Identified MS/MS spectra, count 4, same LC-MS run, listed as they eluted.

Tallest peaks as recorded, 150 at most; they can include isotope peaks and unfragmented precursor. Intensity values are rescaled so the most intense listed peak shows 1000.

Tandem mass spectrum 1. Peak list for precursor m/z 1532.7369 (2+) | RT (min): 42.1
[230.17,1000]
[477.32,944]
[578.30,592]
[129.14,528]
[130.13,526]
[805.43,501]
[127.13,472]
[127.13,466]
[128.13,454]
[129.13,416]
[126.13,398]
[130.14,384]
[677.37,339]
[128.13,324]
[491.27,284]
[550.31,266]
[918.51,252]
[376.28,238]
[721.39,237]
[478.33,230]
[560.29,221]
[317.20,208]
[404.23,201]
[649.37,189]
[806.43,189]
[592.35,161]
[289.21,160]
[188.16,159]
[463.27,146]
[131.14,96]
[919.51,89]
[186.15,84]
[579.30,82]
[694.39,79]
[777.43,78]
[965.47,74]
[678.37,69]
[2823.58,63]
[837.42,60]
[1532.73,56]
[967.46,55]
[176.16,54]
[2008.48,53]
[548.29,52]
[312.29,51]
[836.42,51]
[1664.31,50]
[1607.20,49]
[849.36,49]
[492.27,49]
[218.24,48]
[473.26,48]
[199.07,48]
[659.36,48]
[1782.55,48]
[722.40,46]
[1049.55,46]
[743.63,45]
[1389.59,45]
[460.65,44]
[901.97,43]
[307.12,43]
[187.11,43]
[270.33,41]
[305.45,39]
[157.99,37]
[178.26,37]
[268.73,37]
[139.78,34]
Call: (tmt)-SSSSVQLMESSESTNTTIEDEDTK(tmt) as its M+1 isotope - 0.99
Source protein: Isoform Alpha KAP of Calcium/calmodulin-dependent protein kinase type II subunit alpha (Camk2a, P11798-2) | Location: 43-66 | Protein's organism: Mus musculus | Residues the ladder does not order: E9-I18
Assigned peaks: 230.17 cleaved tag; 477.32 y2; 578.30 b4; 129.14 tag reporter; 130.13 tag reporter; 805.43 b6; 127.13 tag reporter; 127.13 tag reporter; 128.13 tag reporter; 129.13 tag reporter; 126.13 tag reporter; 130.14 tag reporter; 677.37 b5; 128.13 tag reporter; 491.27 b3; 550.31 a4; 918.51 b7; 376.28 y1; 721.39 y4; 478.33 y2 13C; 560.29 b4-H2O; 317.20 b1; 404.23 b2; 649.37 a5; 806.43 b6 13C; 592.35 y3; 289.21 a1; 463.27 a3; 131.14 tag reporter; 919.51 b7 13C; 579.30 b4 13C; 777.43 a6; 965.47 y6; 678.37 b5 13C; 837.42 y5 13C; 836.42 y5; 492.27 b3 13C; 473.26 b3-H2O; 659.36 b5-H2O; 722.40 y4 13C; 1049.55 b8; 187.11 internal-SV

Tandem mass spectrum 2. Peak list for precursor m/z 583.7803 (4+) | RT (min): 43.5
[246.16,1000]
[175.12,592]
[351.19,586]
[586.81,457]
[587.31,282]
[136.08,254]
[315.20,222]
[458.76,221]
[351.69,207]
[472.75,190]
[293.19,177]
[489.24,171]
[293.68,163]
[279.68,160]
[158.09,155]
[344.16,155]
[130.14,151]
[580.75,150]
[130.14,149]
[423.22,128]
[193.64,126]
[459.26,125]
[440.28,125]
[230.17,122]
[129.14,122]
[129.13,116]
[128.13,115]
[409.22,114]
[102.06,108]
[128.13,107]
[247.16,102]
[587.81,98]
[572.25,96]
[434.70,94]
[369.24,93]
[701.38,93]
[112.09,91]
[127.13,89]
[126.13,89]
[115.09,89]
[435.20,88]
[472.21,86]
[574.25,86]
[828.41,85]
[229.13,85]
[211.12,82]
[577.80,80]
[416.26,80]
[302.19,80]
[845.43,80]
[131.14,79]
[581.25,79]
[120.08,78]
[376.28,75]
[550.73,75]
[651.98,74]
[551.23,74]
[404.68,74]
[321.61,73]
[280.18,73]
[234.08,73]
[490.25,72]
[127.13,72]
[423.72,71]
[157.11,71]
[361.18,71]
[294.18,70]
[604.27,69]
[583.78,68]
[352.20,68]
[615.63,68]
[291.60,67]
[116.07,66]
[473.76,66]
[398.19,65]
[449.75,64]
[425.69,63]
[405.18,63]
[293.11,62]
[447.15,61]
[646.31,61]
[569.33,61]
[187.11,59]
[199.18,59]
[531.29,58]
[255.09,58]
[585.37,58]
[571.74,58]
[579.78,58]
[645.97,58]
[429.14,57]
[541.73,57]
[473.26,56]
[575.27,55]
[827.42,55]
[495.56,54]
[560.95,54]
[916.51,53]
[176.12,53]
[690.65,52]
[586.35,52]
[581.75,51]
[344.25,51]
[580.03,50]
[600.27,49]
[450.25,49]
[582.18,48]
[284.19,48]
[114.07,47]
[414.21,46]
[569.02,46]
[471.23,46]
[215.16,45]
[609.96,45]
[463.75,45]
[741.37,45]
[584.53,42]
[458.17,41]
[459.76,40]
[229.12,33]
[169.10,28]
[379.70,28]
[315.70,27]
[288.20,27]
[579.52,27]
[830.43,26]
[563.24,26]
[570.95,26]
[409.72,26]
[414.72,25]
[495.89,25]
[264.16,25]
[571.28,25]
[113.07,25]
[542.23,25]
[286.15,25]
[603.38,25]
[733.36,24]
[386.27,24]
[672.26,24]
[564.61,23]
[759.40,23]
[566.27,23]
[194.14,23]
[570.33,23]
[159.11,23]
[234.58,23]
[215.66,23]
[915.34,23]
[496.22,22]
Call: (tmt)-RAEDGSVIDYELIDQDAR with a calcium ion in place of two protons (+37.947 Da) (unlocalised) - 0.90
Source protein: Annexin A2 (Anxa2, P07356) | Location: 179-196 | Protein's organism: Mus musculus
Assigned peaks: 246.16 y2; 175.12 y1; 351.19 b4^2; 586.81 b9^2; 587.31 b9^2 13C; 136.08 immonium Y; 351.69 b4^2 13C; 472.75 b7^2; 489.24 y4; 293.68 b3^2; 158.09 y1-NH3; 344.16 y3-NH3; 130.14 tag reporter; 580.75 y9^2; 130.14 tag reporter; 423.22 b6^2; 193.64 b1^2; 440.28 b2-NH3; 230.17 cleaved tag; 129.14 tag reporter; 129.13 tag reporter; 128.13 tag reporter; 102.06 immonium E; 128.13 tag reporter; 247.16 y2 13C; 587.81 b9^2 13C2; 434.70 y7^2; 701.38 b4; 112.09 immonium R-NH3; 127.13 tag reporter; 126.13 tag reporter; 435.20 y7^2 13C; 472.21 y4-NH3; 828.41 b6-NH3; 229.13 y2-NH3; 577.80 b9-H2O^2; 845.43 b6; 131.14 tag reporter; 581.25 y9^2 13C; 321.61 y5^2; 490.25 y4 13C; 127.13 tag reporter; 423.72 b6^2 13C; 157.11 y1-H2O; 361.18 y3; 294.18 b3^2 13C; 583.78 parent^4; 352.20 b4^2 13C2; 473.76 b7^2 13C2; 425.69 y7-H2O^2; 293.11 internal-YE; 569.33 b3-NH3; 187.11 internal-SV; 571.74 y9-H2O^2; 579.78 parent-NH3^4 13C; 473.26 b7^2 13C; 827.42 b6-H2O; 176.12 y1 13C; 586.35 b3; 581.75 y9^2 13C2; 580.03 parent-NH3^4 13C2; 414.21 b6-H2O^2; 471.23 y4-H2O; 463.75 b7-H2O^2; 741.37 b5-NH3; 229.12 internal-ID; 169.10 internal-SV-H2O; 379.70 b5^2; 579.52 parent-NH3^4; 414.72 b6-H2O^2 13C; 386.27 b1; 194.14 b1^2 13C; 570.33 b3-NH3 13C; 159.11 internal-SV-CO

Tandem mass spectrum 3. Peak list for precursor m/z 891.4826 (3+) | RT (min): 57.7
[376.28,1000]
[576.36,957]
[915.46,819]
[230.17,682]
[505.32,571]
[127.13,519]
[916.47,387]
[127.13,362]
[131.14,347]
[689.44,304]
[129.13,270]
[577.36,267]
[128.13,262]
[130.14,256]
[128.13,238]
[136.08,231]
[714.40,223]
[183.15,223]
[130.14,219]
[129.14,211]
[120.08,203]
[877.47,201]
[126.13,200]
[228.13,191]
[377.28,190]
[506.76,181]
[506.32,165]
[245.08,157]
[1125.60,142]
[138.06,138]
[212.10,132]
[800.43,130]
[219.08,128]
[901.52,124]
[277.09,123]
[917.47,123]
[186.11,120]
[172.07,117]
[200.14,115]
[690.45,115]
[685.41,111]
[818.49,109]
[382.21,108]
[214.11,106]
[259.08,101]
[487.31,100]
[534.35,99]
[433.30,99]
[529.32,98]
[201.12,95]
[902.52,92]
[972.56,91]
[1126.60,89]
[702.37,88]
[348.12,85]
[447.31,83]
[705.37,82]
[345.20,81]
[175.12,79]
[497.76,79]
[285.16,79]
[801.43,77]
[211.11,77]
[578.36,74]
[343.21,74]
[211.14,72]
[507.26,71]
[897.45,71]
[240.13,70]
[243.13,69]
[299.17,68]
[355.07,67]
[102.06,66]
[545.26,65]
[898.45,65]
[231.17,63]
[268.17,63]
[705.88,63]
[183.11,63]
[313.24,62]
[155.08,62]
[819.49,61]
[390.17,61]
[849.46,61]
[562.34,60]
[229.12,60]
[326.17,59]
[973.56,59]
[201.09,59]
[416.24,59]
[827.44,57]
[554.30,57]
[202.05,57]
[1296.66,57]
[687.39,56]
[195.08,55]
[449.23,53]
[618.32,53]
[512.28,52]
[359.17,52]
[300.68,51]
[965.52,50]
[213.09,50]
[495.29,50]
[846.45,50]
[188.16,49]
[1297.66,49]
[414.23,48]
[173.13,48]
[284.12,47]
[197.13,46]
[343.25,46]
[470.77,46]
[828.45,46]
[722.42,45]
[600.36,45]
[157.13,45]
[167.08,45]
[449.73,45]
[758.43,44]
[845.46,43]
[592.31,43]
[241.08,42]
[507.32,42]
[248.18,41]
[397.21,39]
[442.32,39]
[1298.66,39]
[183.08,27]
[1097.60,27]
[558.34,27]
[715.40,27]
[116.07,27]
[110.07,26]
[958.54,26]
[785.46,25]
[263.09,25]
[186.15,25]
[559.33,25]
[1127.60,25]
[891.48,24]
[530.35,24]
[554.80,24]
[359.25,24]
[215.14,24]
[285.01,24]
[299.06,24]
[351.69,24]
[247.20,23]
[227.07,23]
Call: (tmt)-LNK(succ)DDPIGNINLAM(ox)EIAEK(tmt) - 0.90
Source protein: Alpha-actinin-2 (Actn2, Q9JI91) | Location: 203-221 | Protein's organism: Mus musculus | Residues the ladder does not order: N2-K3, G8-N9, N11-A13
Assigned peaks: 376.28 y1; 576.36 y3; 915.46 b5; 230.17 cleaved tag; 505.32 y2; 127.13 tag reporter; 916.47 b5 13C; 127.13 tag reporter; 131.14 tag reporter; 689.44 y4; 129.13 tag reporter; 577.36 y3 13C; 128.13 tag reporter; 130.14 tag reporter; 128.13 tag reporter; 183.15 internal-PI-CO; 130.14 tag reporter; 129.14 tag reporter; 126.13 tag reporter; 228.13 internal-NI; 377.28 y1 13C; 506.76 b6^2; 506.32 y2 13C; 1125.60 b7; 219.08 internal-AM(ox); 901.52 y6-CH4SO; 277.09 internal-M(ox)E; 917.47 b5 13C2; 172.07 internal-GN; 200.14 internal-NI-CO; 690.45 y4 13C; 685.41 b3; 818.49 y5; 382.21 internal-PIGN; 259.08 internal-M(ox)E-H2O; 487.31 y2-H2O; 902.52 y6-CH4SO 13C; 972.56 y7-CH4SO; 1126.60 b7 13C; 348.12 internal-AM(ox)E; 705.37 b10^2; 497.76 b6-H2O^2; 285.16 internal-IGN; 578.36 y3 13C2; 343.21 b3^2; 211.14 internal-PI; 507.26 b6^2 13C; 897.45 b5-H2O; 243.13 internal-EI; 299.17 internal-NLA; 102.06 immonium E; 898.45 b5-H2O 13C; 231.17 cleaved tag 13C; 268.17 internal-PIG; 705.88 b10^2 13C; 819.49 y5 13C; 390.17 internal-M(ox)EI; 326.17 internal-DPI; 973.56 y7-CH4SO 13C; 201.09 internal-AE; 554.30 b7-H2O^2; 1296.66 b9; 449.23 b5-H2O^2; 965.52 y6; 213.09 internal-DP; 495.29 internal-PIGNI; 1297.66 b9 13C; 343.25 b1; 449.73 b5-H2O^2 13C; 845.46 b13-H2O^2; 507.32 y2 13C2; 1298.66 b9 13C2; 183.08 internal-AE-H2O; 1097.60 a7; 558.34 y3-H2O; 559.33 y3-NH3; 1127.60 b7 13C2; 891.48 parent^3; 554.80 b7-H2O^2 13C; 359.25 y1-NH3; 215.14 internal-EI-CO

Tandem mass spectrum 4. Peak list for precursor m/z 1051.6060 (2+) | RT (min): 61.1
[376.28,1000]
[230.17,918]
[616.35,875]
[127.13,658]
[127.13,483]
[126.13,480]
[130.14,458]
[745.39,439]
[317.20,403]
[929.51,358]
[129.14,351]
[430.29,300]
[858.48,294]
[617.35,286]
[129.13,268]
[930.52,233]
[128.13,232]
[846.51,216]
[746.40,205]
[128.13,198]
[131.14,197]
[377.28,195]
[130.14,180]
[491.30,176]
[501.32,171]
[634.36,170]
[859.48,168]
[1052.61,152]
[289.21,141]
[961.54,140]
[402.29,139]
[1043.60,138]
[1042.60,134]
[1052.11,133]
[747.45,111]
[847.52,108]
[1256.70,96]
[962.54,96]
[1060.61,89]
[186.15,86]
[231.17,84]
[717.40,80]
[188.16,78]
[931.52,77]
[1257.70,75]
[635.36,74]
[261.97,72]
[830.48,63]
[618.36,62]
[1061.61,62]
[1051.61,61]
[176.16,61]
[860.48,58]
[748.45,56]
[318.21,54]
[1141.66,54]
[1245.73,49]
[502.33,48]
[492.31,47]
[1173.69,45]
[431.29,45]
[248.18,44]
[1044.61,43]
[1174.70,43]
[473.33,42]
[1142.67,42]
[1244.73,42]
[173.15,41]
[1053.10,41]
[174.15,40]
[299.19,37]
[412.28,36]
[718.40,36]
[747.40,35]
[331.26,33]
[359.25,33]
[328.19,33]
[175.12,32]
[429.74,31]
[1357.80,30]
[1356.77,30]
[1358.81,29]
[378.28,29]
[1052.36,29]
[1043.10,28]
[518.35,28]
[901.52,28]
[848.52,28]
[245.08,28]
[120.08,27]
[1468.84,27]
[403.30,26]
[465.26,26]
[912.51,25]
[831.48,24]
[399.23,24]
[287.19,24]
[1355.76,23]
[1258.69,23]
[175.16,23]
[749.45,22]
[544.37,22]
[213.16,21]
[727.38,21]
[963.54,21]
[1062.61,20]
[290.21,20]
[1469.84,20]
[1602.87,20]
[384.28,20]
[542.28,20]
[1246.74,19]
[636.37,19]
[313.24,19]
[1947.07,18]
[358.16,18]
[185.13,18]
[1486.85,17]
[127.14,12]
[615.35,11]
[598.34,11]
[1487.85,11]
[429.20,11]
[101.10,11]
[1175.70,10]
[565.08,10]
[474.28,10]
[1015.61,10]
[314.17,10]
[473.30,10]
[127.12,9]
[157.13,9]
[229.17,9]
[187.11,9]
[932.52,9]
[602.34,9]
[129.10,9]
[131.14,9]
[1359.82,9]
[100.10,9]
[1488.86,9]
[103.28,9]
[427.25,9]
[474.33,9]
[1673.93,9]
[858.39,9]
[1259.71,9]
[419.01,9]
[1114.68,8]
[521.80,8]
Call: (tmt)-SLADELALVDVLE(me)DK(tmt) - 0.90
Source protein: L-lactate dehydrogenase B chain (Ldhb, P16125) | Location: 44-58 | Protein's organism: Mus musculus | Residues the ladder does not order: none
Assigned peaks: 376.28 y1; 230.17 cleaved tag; 616.35 b4; 127.13 tag reporter; 127.13 tag reporter; 126.13 tag reporter; 130.14 tag reporter; 745.39 b5; 317.20 b1; 929.51 b7; 129.14 tag reporter; 430.29 b2; 858.48 b6; 617.35 b4 13C; 129.13 tag reporter; 930.52 b7 13C; 128.13 tag reporter; 846.51 y5; 746.40 b5 13C; 128.13 tag reporter; 131.14 tag reporter; 377.28 y1 13C; 130.14 tag reporter; 491.30 y2; 501.32 b3; 634.36 y3; 859.48 b6 13C; 1052.61 parent^2 13C2; 289.21 a1; 961.54 y6; 402.29 a2; 1043.60 b8 13C; 1042.60 b8; 1052.11 parent^2 13C; 747.45 y4; 847.52 y5 13C; 1256.70 b10; 962.54 y6 13C; 1060.61 y7; 231.17 cleaved tag 13C; 717.40 a5; 931.52 b7 13C2; 1257.70 b10 13C; 635.36 y3 13C; 830.48 a6; 618.36 b4 13C2; 1061.61 y7 13C; 1051.61 parent^2; 860.48 b6 13C2; 748.45 y4 13C; 318.21 b1 13C; 1141.66 b9; 1245.73 y9 13C; 502.33 b3 13C; 492.31 y2 13C; 1173.69 y8; 431.29 b2 13C; 1044.61 b8 13C2; 1174.70 y8 13C; 473.33 a3; 1142.67 b9 13C; 1244.73 y9; 1053.10 parent^2 13C3; 412.28 b2-H2O; 718.40 a5 13C; 747.40 b5 13C2; 359.25 y1-NH3; 328.19 internal-LVD; 1356.77 b11 13C; 378.28 y1 13C2; 901.52 a7; 848.52 y5 13C2; 245.08 internal-DE; 1468.84 b12; 403.30 a2 13C; 831.48 a6 13C; 399.23 internal-ALVD; 1355.76 b11; 1258.69 b10 13C2; 749.45 y4 13C2; 213.16 internal-LV; 727.38 b5-H2O; 963.54 y6 13C2; 1062.61 y7 13C2; 290.21 a1 13C; 1469.84 b12 13C; 1246.74 y9 13C2; 636.37 y3 13C2; 358.16 internal-DEL; 185.13 internal-LA; 1486.85 y11; 127.14 tag reporter; 598.34 b4-H2O; 1487.85 y11 13C; 429.20 internal-LADE; 1175.70 y8 13C2; 474.28 y2-NH3; 314.17 internal-ELA; 473.30 y2-H2O; 127.12 tag reporter; 157.13 internal-LA-CO; 932.52 b7 13C3; 131.14 tag reporter; 1488.86 y11 13C2; 427.25 internal-ELAL; 474.33 a3 13C; 1259.71 b10 13C3; 521.80 y7-H2O^2

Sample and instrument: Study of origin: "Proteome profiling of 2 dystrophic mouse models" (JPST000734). Organism: Mus musculus. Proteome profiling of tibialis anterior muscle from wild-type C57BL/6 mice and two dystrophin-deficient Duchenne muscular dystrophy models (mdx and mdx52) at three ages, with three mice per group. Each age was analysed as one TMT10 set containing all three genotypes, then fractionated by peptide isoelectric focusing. Experimental condition: strain: C57BL/6 background; material: tibialis anterior muscle; health: mixed: healthy and Duchenne muscular dystrophy models; time: 80 weeks of age; multiplexed genotypes: wild type, mdx, mdx52 (3 mice each); fraction: IEF fraction 09. The proteins were cleaved with trypsin. Measured on Q Exactive (HCD).